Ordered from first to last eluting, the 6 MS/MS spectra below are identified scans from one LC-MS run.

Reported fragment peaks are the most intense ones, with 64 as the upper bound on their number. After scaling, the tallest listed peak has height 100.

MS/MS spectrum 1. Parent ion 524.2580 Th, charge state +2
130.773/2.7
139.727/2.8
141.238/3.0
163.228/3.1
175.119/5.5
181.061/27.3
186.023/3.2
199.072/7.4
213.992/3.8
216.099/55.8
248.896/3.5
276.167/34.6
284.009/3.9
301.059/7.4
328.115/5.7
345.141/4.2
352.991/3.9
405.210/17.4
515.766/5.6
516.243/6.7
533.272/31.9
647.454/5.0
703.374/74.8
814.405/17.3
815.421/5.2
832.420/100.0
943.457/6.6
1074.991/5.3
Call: SQEGLQETR
P(correct): 0.99
Labelled peaks: 832.420 -> y7; 703.374 -> y6; 216.099 -> b2; 276.167 -> y2; 533.272 -> y4; 405.210 -> y3; 814.405 -> y7-H2O; 199.072 -> b2-NH3; 516.243 -> y4-NH3; 943.457 -> y8-NH3; 328.115 -> b3-NH3; 175.119 -> y1; 345.141 -> b3

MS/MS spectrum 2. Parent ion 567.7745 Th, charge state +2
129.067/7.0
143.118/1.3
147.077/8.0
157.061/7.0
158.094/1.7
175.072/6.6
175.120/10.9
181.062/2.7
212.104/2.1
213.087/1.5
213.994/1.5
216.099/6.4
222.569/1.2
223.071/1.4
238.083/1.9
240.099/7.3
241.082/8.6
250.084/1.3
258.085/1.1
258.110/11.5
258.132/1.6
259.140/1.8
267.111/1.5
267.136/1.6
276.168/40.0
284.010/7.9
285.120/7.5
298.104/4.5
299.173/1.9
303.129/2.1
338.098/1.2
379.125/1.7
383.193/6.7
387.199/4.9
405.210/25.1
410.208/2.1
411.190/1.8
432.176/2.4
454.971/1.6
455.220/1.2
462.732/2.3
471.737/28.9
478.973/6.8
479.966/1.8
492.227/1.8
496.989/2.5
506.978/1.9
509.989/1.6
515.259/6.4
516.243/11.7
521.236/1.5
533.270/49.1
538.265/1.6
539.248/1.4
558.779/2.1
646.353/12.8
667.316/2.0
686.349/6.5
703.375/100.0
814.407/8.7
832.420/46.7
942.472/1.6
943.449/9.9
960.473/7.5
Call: SSQEGLQETR
P(correct): 0.99
Labelled peaks: 703.375 -> y6; 533.270 -> y4; 832.420 -> y7; 276.168 -> y2; 471.737 -> y8-H2O++; 405.210 -> y3; 646.353 -> y5; 516.243 -> y4-NH3; 258.110 -> internal QE; 175.120 -> y1; 943.449 -> y8-NH3; 814.407 -> y7-H2O; 147.077 -> a2; 960.473 -> y8; 285.120 -> b3-H2O; 240.099 -> internal QE-H2O; 157.061 -> b2-H2O; 175.072 -> b2; 686.349 -> y6-NH3; 515.259 -> y4-H2O; 216.099 -> internal SQ; 387.199 -> y3-H2O; 432.176 -> b4; 303.129 -> b3; 299.173 -> internal GLQ; 259.140 -> y2-NH3; 158.094 -> y1-NH3; 942.472 -> y8-H2O

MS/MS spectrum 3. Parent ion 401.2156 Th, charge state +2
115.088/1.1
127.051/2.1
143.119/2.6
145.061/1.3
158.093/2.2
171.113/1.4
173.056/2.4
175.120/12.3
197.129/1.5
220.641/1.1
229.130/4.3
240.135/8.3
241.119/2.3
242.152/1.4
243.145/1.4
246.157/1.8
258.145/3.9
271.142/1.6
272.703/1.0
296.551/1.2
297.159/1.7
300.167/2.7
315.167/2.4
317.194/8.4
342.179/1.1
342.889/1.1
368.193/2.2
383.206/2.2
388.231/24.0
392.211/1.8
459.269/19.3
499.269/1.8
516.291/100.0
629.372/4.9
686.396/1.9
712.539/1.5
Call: N[Deamidated]GLGAAAAR
P(correct): 0.99
Labelled peaks: 516.291 -> y6; 388.231 -> y4; 459.269 -> y5; 175.120 -> y1; 317.194 -> y3; 629.372 -> y7; 229.130 -> y2-NH3; 258.145 -> a3; 300.167 -> y3-NH3; 143.119 -> internal GL-CO; 173.056 -> b2; 158.093 -> y1-NH3; 686.396 -> y8; 499.269 -> y6-NH3; 246.157 -> y2; 392.211 -> p-H2O++; 271.142 -> internal GAAA; 171.113 -> internal GL; 242.152 -> internal LGA; 145.061 -> a2

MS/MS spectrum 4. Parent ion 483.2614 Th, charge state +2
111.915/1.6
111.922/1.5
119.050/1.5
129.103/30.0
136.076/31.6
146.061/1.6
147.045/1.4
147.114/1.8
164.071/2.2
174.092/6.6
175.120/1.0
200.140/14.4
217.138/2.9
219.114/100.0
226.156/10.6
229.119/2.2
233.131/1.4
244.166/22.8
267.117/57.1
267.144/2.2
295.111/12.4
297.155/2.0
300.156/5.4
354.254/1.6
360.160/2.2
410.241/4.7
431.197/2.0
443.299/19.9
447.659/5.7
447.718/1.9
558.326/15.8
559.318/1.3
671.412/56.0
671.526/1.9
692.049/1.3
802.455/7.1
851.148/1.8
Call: YMLDAKPK
P(correct): 0.99
Labelled peaks: 267.117 -> a2; 671.412 -> y6; 136.076 -> immonium Y; 129.103 -> y1-H2O; 244.166 -> y2; 443.299 -> y4; 558.326 -> y5; 200.140 -> internal AK; 295.111 -> b2; 226.156 -> y2-H2O; 802.455 -> y7; 300.156 -> internal LDA; 360.160 -> internal MLD; 229.119 -> internal LD; 431.197 -> internal MLDA; 147.114 -> y1; 354.254 -> y3-H2O

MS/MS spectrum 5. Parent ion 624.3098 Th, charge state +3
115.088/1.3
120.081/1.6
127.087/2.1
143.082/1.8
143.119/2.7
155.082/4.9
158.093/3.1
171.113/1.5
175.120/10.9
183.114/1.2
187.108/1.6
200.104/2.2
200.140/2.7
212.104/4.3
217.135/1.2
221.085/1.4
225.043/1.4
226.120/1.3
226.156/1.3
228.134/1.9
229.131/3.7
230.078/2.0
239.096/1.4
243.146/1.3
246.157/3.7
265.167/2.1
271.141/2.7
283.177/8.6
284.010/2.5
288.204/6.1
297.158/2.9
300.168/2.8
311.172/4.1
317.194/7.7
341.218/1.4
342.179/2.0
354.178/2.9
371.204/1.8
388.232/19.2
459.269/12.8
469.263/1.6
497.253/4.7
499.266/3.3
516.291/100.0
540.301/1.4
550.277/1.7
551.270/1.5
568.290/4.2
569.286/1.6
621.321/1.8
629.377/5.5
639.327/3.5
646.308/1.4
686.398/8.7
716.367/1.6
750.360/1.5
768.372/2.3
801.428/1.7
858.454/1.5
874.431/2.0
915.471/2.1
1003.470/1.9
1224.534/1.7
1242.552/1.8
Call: GPGVWAAETSGGN[Deamidated]GLGAAAAR
P(correct): 0.99
Labelled peaks: 516.291 -> y6; 388.232 -> y4; 459.269 -> y5; 175.120 -> y1; 686.398 -> y8; 283.177 -> a4; 317.194 -> y3; 629.377 -> y7; 155.082 -> b2; 497.253 -> b5; 212.104 -> b3; 568.290 -> b6; 311.172 -> b4; 229.131 -> y2-NH3; 246.157 -> y2; 639.327 -> b7; 499.266 -> y6-NH3; 158.093 -> y1-NH3; 300.168 -> y3-NH3; 143.119 -> internal GL-CO; 271.141 -> internal GAAA; 768.372 -> b8; 200.104 -> internal GAA; 127.087 -> a2; 915.471 -> y11; 230.078 -> internal GGN[Deamidated]; 228.134 -> internal GLG; 143.082 -> internal AA; 1242.552 -> b14; 621.321 -> b7-H2O; 371.204 -> y4-NH3; 1224.534 -> b14-H2O; 550.277 -> b6-H2O; 801.428 -> y9; 858.454 -> y10; 171.113 -> internal GL; 750.360 -> b8-H2O; 115.088 -> internal AA-CO

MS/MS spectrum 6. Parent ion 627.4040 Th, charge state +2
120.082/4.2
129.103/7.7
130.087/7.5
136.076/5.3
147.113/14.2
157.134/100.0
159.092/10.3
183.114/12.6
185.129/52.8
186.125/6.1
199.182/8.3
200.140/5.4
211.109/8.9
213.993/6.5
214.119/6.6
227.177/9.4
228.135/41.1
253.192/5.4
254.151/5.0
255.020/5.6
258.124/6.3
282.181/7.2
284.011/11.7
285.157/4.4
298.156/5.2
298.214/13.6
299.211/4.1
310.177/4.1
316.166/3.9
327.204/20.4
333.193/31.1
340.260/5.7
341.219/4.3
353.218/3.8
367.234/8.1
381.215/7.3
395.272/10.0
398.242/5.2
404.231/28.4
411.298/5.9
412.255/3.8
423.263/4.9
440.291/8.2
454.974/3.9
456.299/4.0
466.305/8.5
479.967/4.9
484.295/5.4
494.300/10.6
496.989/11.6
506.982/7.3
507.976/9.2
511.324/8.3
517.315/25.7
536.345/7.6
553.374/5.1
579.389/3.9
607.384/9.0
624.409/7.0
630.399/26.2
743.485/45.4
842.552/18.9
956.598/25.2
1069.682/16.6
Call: AILNVLLLAWK
P(correct): 0.99
Labelled peaks: 157.134 -> a2; 185.129 -> b2; 743.485 -> y6; 228.135 -> internal LN; 333.193 -> y2; 404.231 -> y3; 630.399 -> y5; 517.315 -> y4; 956.598 -> y8; 327.204 -> internal LNV; 842.552 -> y7; 1069.682 -> y9; 147.113 -> y1; 298.214 -> b3; 494.300 -> b5-NH3; 159.092 -> immonium W; 227.177 -> internal IL; 607.384 -> b6-NH3; 511.324 -> b5; 199.182 -> internal IL-CO; 440.291 -> internal ILNV; 129.103 -> y1-H2O; 130.087 -> y1-NH3; 624.409 -> b6; 214.119 -> internal NV; 258.124 -> internal AW; 186.125 -> internal NV-CO; 411.298 -> internal LLLA; 340.260 -> internal LLL; 200.140 -> internal LN-CO; 484.295 -> internal LLAW; 341.219 -> internal ILN; 316.166 -> y2-NH3; 412.255 -> b4

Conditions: Species sampled: Homo sapiens. The data were collected using HCD fragmentation.